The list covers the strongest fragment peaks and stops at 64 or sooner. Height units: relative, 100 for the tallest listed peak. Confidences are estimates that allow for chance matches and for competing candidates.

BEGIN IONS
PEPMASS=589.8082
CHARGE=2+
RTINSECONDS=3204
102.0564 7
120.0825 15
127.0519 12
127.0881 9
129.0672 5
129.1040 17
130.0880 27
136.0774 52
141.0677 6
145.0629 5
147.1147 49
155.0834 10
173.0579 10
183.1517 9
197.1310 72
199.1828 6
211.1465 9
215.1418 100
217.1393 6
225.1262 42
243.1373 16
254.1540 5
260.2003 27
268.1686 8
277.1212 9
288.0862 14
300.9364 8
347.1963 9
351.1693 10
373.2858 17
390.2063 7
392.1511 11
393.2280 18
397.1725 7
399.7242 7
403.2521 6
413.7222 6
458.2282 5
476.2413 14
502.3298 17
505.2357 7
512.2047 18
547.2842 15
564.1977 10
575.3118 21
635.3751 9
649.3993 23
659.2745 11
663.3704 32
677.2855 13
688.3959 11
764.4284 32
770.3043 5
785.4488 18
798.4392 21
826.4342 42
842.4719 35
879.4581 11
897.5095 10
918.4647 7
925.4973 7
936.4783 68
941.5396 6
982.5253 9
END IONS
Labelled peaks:
a2+	215.14
y8+	936.48
y1+	147.11
b2-H2O+	225.13
y6+	764.43
y1-NH3+	130.09
y2+	260.20
y5+	649.40
b5-H2O+	512.20
y1-H2O+	129.10
y3+	373.29
y4+	502.33
b2+	243.14
imm. F	120.08
internal GDD	288.09
b6+	677.29
internal DFE	392.15
y7+	879.46
b6-H2O+	659.27
internal GD	173.06
internal FE	277.12
y8-H2O+	918.46
internal DFEL	505.24
internal FEL	390.21
b4-H2O+	397.17
a1+	102.06
internal GD-CO	145.06
Peptide: ELGDDFELIK (confidence 0.99)
Calculated mass: 1177.5867 Da; Precursor mass error: +12.9 ppm; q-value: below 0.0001; Measured neutral mass: 1177.602 Da
Probably mixed in: FRVPYYVGPLVEAEK [z=3] - y3+ 347.20, b3+ 403.25, y4+ 476.24, y5+ 575.31, b5+ 663.37, y6+ 688.40, y7+ 785.45, b6+ 826.43, y8+ 842.47, y9+ 941.54, b8+ 982.53

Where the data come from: Conditions of this sample: material: bacterial cells; medium: meat simulation medium; time: exponential growth phase. Proteins were proteolysed with trypsin. Fragment spectra were generated by HCD and measured on Q Exactive HF-X.